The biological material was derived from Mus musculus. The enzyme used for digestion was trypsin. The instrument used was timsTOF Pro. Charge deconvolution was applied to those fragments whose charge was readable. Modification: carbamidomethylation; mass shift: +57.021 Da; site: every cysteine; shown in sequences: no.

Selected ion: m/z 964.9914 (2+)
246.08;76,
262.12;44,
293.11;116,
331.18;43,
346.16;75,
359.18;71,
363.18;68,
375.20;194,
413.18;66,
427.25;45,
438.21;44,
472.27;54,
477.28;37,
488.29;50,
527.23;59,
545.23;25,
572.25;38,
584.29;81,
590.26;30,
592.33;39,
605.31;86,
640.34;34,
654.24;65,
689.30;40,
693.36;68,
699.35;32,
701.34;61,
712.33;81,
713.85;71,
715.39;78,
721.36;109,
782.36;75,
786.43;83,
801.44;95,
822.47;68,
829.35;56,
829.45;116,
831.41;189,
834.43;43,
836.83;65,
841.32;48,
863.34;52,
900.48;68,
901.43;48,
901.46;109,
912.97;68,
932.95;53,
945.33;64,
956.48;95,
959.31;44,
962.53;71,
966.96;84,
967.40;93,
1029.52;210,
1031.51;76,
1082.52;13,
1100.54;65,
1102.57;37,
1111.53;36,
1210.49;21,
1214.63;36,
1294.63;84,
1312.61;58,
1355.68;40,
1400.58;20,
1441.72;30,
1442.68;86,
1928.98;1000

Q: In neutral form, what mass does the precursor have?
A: 1927.968 Da, the result of (m/z minus 1.00728) times 2.

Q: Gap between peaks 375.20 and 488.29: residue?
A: Peak-to-peak difference 113.09; matches leucine or isoleucine (L/I), residue mass 113.08.

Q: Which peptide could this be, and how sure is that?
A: NFLIFGHAPTPEELDTK
How sure: near certain

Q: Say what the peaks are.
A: 363.18 y3; 605.31 y5; 831.41 y7; 1029.52 y9; 1100.54 y10; 1294.63 y12; 1441.72 y13; 721.36 y13^2; 834.43 y15^2; 262.12 b2; 375.20 b3; 488.29 b4; 829.45 b7; 900.48 b8; 346.16 y3-NH3; 1082.52 y10-H2O; 712.33 y13-H2O^2; 801.44 a7; 956.48 precursor-NH3^2; 1928.98 precursor

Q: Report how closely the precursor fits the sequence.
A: Taking 964.9913 as the calculated m/z, the error equals +0.1 ppm.

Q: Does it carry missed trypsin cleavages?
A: There are none.